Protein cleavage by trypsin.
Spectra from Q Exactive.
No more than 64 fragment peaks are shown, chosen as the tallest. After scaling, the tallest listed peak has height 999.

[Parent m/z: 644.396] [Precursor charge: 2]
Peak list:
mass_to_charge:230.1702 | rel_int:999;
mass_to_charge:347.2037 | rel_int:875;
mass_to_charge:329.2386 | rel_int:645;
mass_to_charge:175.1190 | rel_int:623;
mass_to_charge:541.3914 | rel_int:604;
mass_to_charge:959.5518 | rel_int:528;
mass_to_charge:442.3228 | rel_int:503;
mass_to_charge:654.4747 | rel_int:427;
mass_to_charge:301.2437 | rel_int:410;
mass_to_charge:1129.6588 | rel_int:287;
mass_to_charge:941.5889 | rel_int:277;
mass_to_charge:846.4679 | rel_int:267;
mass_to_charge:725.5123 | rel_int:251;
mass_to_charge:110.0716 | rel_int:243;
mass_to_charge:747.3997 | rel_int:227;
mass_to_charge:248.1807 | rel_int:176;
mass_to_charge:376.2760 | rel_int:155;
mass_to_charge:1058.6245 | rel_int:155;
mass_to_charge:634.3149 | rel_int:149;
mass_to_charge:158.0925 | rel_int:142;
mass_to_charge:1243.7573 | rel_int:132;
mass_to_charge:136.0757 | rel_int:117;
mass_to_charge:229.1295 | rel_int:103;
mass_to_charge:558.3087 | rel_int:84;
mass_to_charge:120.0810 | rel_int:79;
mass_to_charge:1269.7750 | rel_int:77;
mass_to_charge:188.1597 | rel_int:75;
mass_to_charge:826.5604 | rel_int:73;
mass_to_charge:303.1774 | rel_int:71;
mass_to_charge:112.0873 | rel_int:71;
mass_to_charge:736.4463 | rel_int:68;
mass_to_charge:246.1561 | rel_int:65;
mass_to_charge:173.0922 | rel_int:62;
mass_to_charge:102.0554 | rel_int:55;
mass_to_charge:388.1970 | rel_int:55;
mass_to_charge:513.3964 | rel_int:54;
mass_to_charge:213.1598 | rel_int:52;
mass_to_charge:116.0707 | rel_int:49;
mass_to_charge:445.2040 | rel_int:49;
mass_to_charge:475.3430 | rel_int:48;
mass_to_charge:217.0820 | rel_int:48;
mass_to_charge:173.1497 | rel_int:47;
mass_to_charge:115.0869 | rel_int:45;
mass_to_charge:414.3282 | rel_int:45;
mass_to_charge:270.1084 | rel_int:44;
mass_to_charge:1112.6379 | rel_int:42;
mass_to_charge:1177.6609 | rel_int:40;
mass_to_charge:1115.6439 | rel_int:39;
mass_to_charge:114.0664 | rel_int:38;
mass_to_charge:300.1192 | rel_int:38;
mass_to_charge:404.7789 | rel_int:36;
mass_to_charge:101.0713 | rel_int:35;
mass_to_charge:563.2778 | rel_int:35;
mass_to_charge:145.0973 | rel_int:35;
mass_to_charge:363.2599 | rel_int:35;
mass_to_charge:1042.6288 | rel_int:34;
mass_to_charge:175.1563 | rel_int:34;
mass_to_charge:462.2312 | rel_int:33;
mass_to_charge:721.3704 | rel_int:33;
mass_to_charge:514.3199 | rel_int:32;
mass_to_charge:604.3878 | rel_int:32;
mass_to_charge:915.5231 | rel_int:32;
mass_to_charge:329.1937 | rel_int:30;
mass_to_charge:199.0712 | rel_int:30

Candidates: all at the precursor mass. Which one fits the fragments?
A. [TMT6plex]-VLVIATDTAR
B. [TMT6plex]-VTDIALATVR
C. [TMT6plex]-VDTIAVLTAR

The answer is [TMT6plex]-VLVIATDTAR, option A. Per candidate, the matched b and y ions number 17 for A, 3 for B and 7 for C.

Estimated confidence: confident, 99%
Explained peaks:
m/z 112.0873: R-NH3 immonium
m/z 145.0973: int(AT-CO)
m/z 158.0925: y1-NH3
m/z 173.0922: int(AT)
m/z 175.1190: y1
m/z 199.0712: int(TD-H2O)
m/z 213.1598: int(LV)
m/z 217.0820: int(TD)
m/z 229.1295: y2-NH3
m/z 230.1702: tag ion
m/z 246.1561: y2
m/z 301.2437: a1
m/z 329.1937: y3-H2O
m/z 329.2386: b1
m/z 347.2037: y3
m/z 414.3282: a2
m/z 442.3228: b2
m/z 445.2040: y4-NH3
m/z 462.2312: y4
m/z 513.3964: a3
m/z 541.3914: b3
m/z 563.2778: y5
m/z 634.3149: y6
m/z 654.4747: b4
m/z 725.5123: b5
m/z 747.3997: y7
m/z 826.5604: b6
m/z 846.4679: y8
m/z 941.5889: b7
m/z 959.5518: y9
m/z 1042.6288: b8